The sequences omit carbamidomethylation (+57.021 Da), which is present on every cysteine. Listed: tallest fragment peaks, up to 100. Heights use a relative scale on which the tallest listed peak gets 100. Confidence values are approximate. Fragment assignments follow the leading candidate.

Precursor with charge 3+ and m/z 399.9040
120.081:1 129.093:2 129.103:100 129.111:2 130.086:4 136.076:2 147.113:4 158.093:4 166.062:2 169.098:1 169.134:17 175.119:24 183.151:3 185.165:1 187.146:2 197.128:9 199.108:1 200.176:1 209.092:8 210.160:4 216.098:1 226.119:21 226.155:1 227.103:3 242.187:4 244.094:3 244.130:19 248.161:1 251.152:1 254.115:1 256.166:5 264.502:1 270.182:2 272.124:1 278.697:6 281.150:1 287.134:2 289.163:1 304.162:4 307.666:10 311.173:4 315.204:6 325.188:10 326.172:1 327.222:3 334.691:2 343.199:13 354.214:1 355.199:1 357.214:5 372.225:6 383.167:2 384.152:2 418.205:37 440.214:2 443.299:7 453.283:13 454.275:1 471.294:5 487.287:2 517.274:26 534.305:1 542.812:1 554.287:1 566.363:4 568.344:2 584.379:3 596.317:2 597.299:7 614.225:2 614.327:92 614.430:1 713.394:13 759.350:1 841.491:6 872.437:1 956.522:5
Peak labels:
| m/z | ion |
|---|---|
| 175.119 | y1 |
| 304.162 | y2 |
| 418.205 | y3 |
| 517.274 | y4 |
| 614.327 | y5 |
| 307.666 | y5²⁺ |
| 713.394 | y6 |
| 841.491 | y7 |
| 956.522 | y8 |
| 542.812 | y9²⁺ |
| 242.187 | b2 |
| 357.214 | b3 |
| 584.379 | b5 |
| 158.093 | y1-NH3 |
| 287.134 | y2-NH3 |
| 596.317 | y5-H2O |
| 597.299 | y5-NH3 |
| 566.363 | b5-H2O |
| 169.134 | int. VP-CO |
| 197.128 | int. VP |
| 216.098 | int. NE-CO |
| 244.094 | int. NE |
| 244.130 | int. KD |
| 311.173 | int. PVN |
| 343.199 | int. DKV |
| 372.225 | int. KDK |
| 440.214 | int. PVNE |
| 471.294 | int. KDKV |
Candidate peptides:
1) LKDKVPVNER, 0.99
Mods: none
Chemical formula: C52H92N16O16
Monoisotopic mass: 1196.6877 Da
Precursor mass error: +2.0 ppm
Share of listed intensity explained: 57%
Cleavages seen: 9 of 9

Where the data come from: Proteins were digested with trypsin. Spectra were acquired by HCD fragmentation; the instrument was Q Exactive.